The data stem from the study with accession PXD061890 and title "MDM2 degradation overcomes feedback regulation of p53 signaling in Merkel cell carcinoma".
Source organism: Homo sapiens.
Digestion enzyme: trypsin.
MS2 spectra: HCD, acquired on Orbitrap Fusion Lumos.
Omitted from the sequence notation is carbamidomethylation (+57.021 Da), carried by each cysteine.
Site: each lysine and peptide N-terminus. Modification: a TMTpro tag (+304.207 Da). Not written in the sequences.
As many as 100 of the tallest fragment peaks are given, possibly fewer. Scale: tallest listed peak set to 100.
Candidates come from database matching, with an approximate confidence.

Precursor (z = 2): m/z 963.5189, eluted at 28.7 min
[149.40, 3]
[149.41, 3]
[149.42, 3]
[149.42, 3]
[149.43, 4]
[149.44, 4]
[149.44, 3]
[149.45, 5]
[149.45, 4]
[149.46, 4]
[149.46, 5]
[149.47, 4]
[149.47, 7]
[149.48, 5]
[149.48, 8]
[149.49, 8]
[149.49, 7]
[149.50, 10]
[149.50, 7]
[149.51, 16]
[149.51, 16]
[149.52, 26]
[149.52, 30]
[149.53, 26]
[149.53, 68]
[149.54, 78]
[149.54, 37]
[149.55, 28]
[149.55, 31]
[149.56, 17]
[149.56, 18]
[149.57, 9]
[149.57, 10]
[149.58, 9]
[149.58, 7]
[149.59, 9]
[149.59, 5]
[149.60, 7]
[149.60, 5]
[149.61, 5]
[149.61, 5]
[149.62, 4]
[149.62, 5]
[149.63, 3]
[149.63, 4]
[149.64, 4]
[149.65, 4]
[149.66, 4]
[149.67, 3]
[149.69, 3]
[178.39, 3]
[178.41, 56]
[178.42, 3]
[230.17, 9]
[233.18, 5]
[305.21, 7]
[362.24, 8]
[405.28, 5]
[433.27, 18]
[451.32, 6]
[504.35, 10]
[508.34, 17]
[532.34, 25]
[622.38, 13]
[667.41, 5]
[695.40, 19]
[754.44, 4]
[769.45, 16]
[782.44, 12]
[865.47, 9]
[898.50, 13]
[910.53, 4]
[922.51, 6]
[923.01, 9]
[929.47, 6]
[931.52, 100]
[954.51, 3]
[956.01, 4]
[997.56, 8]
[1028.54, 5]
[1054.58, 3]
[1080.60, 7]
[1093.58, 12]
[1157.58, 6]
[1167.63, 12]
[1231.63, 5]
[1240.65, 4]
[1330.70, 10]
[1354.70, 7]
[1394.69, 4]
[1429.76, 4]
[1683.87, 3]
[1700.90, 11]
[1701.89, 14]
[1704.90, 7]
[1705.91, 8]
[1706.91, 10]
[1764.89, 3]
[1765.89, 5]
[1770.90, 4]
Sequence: GAVYSM[Oxidation]VEFNGK (confidence 0.99)
Bonds covered: 11 of 11 | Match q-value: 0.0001 | Neutral mass: 1925.023 Da
What each peak is: 451.32 y1 +K | 508.34 y2 +G | 622.38 y3 +N | 769.45 y4 +F | 898.50 y5 +E | 997.56 y6 +V | 1231.63 y8 +SM[Oxidation] | 1394.69 y9 +Y | 362.24 b1 +G | 433.27 b2 +A | 532.34 b3 +V | 695.40 b4 +Y | 782.44 b5 +S | 929.47 b6 +M[Oxidation] | 1028.54 b7 +V | 1157.58 b8 +E | 1080.60 y7-64 | 1167.63 y8-64 | 1330.70 y9-64 | 1429.76 y10-64 | 865.47 b6-64 | 1093.58 b8-64 | 1240.65 b9-64 | 1354.70 b10-64 | 405.28 a2 | 504.35 a3 | 667.41 a4 | 754.44 a5 | 931.52 parent-64^2 | 954.51 parent-18^2 | 305.21 whole tag